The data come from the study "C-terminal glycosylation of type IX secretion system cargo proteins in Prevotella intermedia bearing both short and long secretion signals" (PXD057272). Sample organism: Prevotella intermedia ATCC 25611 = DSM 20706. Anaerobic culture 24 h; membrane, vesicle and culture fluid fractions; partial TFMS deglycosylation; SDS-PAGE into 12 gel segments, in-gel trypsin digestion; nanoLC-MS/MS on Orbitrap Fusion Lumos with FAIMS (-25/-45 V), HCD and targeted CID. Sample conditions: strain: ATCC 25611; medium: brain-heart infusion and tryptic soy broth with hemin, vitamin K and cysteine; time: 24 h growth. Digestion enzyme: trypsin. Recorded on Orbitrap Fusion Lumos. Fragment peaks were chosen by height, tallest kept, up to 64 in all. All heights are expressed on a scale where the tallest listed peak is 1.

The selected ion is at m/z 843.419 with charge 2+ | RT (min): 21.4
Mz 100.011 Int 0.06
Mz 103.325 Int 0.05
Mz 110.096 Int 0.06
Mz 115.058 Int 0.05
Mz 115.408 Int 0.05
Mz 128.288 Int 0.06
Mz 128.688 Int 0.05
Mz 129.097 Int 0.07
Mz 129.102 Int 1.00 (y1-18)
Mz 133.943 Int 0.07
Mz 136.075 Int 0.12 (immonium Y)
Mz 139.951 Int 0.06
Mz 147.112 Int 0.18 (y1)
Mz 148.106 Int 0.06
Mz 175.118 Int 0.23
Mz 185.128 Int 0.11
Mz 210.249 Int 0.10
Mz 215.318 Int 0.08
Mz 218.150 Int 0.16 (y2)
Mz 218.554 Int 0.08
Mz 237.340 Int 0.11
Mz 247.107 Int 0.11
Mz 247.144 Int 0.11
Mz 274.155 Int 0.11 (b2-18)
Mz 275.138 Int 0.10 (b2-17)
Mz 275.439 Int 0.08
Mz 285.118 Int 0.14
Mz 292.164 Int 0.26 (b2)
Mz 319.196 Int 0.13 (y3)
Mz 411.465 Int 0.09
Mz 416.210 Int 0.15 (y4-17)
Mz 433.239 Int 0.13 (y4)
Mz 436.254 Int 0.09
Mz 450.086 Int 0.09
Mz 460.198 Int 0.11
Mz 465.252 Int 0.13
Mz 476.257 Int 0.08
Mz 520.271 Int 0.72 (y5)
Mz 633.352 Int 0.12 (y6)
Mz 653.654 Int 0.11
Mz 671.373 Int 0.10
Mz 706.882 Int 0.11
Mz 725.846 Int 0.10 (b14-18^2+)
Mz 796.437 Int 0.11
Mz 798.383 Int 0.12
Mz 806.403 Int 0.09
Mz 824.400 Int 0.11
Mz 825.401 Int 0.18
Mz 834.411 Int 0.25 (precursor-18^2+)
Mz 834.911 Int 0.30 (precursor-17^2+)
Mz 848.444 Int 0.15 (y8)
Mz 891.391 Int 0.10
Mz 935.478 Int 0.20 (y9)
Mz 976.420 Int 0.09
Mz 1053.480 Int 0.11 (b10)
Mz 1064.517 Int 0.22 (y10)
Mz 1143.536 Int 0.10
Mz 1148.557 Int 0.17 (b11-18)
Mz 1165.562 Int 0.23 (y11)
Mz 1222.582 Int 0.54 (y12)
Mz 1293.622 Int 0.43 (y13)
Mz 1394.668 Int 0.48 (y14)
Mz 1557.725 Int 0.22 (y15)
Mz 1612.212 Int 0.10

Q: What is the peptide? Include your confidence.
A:
* KYTAGTESNTISNTAK (0.99)

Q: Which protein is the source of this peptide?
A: LysM peptidoglycan-binding domain-containing protein (D2S45_01430, A0A3R8N6H4), residues 84 to 99 (other genes whose proteins hold it: 1).

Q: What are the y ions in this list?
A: y1, y2, y3, y4, y5, y6, y8, y9, y10, y11, y12, y13, y14 and y15.

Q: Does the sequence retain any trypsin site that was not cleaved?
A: 1 (after K1).

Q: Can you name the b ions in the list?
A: b2 and b10.